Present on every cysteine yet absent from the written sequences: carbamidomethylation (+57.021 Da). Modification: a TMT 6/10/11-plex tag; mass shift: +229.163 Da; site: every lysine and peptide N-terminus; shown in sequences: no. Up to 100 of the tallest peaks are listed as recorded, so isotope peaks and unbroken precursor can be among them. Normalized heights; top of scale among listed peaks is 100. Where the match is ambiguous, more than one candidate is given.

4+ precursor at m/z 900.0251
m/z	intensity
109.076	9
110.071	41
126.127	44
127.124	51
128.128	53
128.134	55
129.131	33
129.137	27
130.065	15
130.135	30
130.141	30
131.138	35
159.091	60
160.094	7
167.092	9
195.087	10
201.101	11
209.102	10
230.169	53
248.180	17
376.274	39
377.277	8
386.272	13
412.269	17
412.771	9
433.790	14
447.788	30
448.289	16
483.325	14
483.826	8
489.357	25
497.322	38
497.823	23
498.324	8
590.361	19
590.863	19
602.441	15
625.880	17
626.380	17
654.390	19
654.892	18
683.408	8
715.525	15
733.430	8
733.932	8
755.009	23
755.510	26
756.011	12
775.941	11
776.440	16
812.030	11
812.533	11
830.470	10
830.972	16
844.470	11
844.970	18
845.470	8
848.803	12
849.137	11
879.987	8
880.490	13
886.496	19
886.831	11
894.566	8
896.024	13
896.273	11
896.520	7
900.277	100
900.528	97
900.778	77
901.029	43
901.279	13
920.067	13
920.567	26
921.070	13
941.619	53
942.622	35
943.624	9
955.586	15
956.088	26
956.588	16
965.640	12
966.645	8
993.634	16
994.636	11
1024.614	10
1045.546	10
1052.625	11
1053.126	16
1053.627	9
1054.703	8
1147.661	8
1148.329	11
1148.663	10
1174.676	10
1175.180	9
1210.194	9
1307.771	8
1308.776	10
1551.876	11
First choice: RIPVQAVWAGWGHASENPKLPELLLK (high, 99%)
PTMs: only the fixed ones | Molecular formula: C160[13C]12H273N40[15N]3O40 | Cleavages seen: 19 of 25 | From protein: Acetyl-CoA carboxylase 1 (Acaca, Q5SWU9) | Position in protein: 198-223 | Taxon: Mus musculus | Residues whose order the peaks leave open: I2-Q5, S15-E16, P18-K19, P21-E22
Assigned peaks: 159.091 imm. W, 128.134 reporter, 128.128 reporter, 230.169 cleaved tag, 941.619 y(6), 127.124 reporter, 126.127 reporter, 110.071 imm. H, 376.274 y(1), 497.322 b(7)^2, 131.138 reporter, 942.622 y(6) isotope, 129.131 reporter, 130.141 reporter, 130.135 reporter, 447.788 b(6)^2, 129.137 reporter, 956.088 y(13)^2 isotope, 755.510 y(9)^2 isotope, 920.567 y(12)^2 isotope, 489.357 y(2), 497.823 b(7)^2 isotope, 755.009 y(9)^2, 590.361 b(8)^2, 590.863 b(8)^2 isotope, 654.390 b(10)^2, 844.970 b(13)^2 isotope, 654.892 b(10)^2 isotope, 412.269 b(5)^2, 626.380 b(9)^2 isotope, 625.880 b(9)^2, 448.289 b(6)^2 isotope, 1053.126 y(15)^2 isotope, 993.634 b(7), 956.588 y(13)^2 2nd isotope, 776.440 b(12)^2 isotope, 715.525 y(4), 602.441 y(3), 955.586 y(13)^2, 386.272 b(1), 921.070 y(12)^2 2nd isotope, 920.067 y(12)^2, 880.490 b(14)^2 isotope, 756.011 y(9)^2 2nd isotope, 965.640 a(7), 994.636 b(7) isotope, 775.941 b(12)^2, 844.470 b(13)^2, 812.533 y(10)^2 isotope, 812.030 y(10)^2, 1052.625 y(15)^2, 195.087 internal GH, 209.102 internal HA, 1308.776 b(10) isotope, 167.092 internal GH-CO, 943.624 y(6) 2nd isotope, 1053.627 y(15)^2 2nd isotope, 412.771 b(5)^2 isotope, 894.566 b(6), 377.277 y(1) isotope, 1307.771 b(10), 498.324 b(7)^2 2nd isotope, 879.987 b(14)^2, 845.470 b(13)^2 2nd isotope, 966.645 a(7) isotope, 1054.703 y(7), 160.094 imm. W isotope

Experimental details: Species sampled: Mus musculus. Conditions of this sample: material: CD4+ T cell blasts; extract: streptavidin affinity purification; mixed: p110δ-AviTag vs control pull-down, unstimulated vs TCR-stimulated. The peptides come from proteins digested with trypsin. The instrument in this experiment was Q Exactive Plus; ions were fragmented by HCD.